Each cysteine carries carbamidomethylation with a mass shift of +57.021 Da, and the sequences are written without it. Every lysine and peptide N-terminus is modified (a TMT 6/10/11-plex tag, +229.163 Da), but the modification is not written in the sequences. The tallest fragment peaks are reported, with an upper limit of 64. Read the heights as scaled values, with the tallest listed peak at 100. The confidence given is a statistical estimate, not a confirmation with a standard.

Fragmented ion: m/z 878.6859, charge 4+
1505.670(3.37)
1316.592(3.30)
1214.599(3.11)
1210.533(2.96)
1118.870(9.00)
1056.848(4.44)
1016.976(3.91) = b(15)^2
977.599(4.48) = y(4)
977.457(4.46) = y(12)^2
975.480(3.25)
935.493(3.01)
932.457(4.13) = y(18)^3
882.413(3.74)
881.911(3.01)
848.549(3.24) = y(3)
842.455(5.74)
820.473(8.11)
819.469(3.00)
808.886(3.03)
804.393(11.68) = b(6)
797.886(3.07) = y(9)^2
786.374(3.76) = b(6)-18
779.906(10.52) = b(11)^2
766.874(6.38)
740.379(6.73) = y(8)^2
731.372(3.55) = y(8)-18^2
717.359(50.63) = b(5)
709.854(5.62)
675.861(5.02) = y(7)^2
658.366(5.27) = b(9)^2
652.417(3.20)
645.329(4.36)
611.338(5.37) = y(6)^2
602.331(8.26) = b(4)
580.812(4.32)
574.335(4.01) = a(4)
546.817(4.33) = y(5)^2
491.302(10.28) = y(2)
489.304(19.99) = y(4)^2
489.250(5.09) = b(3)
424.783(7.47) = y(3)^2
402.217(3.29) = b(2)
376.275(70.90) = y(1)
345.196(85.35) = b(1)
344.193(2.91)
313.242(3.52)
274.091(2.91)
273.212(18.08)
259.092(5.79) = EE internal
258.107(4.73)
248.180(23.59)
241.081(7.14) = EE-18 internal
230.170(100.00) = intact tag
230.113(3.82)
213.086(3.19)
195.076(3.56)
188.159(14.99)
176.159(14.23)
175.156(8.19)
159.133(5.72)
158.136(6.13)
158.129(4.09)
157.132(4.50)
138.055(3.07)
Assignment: N[+0.9840]GSLDSPGKQDTEEDEEEDEKDK - almost certain
PTMs: deamidation on N1
Chemical formula: C134[13C]16H239N31[15N]4O60
Calculated monoisotopic mass: 3510.7145 Da
Precursor error: +0.0 ppm
Bonds covered: 17 of 22
Protein match: Nuclear migration protein nudC (NUDC, Q9Y266)
Species: Homo sapiens
Precursor neutral mass: 3510.714 Da
Residues whose order the peaks leave open: P7-K9, Q10-D11, T12-E14

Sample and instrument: The origin of the sample is Homo sapiens. Sample conditions: strain: KKU-213; material: biliary tract cancer cells; extract: whole proteome. Peptides were produced with trypsin as the protease. Instrument of acquisition: Q Exactive.